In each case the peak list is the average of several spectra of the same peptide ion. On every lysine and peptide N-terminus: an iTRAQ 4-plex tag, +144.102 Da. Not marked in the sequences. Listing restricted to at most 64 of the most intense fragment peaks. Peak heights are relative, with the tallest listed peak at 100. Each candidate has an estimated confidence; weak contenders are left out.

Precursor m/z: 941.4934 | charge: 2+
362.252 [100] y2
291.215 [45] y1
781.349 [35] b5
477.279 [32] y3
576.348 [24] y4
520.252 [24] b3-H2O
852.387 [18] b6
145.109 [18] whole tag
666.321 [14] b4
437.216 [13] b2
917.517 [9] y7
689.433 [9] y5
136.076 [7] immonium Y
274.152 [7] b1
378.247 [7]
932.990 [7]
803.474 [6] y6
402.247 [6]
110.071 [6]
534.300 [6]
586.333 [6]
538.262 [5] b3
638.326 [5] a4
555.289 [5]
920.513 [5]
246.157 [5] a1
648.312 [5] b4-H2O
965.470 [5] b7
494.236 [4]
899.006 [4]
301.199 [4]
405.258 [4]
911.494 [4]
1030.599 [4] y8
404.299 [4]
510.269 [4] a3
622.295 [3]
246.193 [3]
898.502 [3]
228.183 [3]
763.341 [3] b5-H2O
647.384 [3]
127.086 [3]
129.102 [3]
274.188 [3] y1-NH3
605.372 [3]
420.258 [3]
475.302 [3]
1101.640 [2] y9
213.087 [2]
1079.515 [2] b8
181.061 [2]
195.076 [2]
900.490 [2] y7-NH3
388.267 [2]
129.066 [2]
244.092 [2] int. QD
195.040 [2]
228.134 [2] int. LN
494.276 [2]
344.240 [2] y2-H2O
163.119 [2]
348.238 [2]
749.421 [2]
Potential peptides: {"EYTQDALNNIVDAK": "confident, 99%"}
PTMs: only the fixed ones; Monoisotopic mass: 1880.9723 Da; Intensity explained: 77%; Backbone bonds with an ion: 13 of 13

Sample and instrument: Species of origin: Plasmodium falciparum. Dissociation method: HCD.